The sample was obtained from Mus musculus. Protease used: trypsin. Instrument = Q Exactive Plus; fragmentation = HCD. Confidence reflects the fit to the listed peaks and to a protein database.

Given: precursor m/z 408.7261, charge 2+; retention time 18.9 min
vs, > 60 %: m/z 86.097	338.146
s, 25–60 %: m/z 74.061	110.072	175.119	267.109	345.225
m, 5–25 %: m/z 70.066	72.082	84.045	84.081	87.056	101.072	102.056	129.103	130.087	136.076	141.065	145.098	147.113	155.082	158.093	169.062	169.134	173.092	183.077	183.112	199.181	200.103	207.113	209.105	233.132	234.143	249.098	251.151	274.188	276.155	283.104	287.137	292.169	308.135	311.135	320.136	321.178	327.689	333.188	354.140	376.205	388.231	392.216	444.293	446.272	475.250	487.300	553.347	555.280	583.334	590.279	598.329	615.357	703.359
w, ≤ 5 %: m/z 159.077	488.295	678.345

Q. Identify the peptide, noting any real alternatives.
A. IIDAQEK (prob. 99%)

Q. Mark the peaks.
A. 84.045 -> imm E-H2O | 84.081 -> imm K-NH3 | 86.097 -> imm L/I | 101.072 -> imm Q | 102.056 -> imm E | 129.103 -> y1-H2O | 130.087 -> y1-NH3 | 147.113 -> y1 | 199.181 -> a2 | 276.155 -> y2 | 475.250 -> y4 | 590.279 -> y5 | 703.359 -> y6

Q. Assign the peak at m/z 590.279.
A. Peak m/z 590.279 -> y5: the last 5 residues (DAQEK), charge 1+.